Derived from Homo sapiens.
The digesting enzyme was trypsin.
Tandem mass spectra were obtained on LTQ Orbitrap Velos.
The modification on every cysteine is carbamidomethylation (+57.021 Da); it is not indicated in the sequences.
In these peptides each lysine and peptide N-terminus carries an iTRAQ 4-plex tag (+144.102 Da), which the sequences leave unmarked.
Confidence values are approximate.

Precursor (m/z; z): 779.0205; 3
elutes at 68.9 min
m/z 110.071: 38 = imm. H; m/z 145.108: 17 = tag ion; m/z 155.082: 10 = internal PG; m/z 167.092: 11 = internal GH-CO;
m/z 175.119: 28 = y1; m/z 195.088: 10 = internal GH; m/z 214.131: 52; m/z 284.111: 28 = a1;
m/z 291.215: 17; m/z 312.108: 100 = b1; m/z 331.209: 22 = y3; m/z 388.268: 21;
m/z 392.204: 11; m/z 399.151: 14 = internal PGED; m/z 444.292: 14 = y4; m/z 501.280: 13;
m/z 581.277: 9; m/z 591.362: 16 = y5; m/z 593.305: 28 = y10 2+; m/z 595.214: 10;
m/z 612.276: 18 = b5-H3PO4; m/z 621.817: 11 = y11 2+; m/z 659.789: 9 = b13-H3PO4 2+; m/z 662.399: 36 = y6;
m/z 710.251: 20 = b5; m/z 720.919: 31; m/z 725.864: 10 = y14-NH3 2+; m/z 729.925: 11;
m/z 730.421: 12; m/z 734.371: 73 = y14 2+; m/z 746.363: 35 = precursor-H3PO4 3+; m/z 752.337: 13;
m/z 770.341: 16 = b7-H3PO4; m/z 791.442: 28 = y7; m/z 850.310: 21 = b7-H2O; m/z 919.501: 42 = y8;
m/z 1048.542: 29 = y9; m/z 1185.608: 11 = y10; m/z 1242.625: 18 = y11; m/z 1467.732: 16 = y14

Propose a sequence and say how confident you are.
S(ph)PGEDASPGAGHEQEAFLGVR 0.99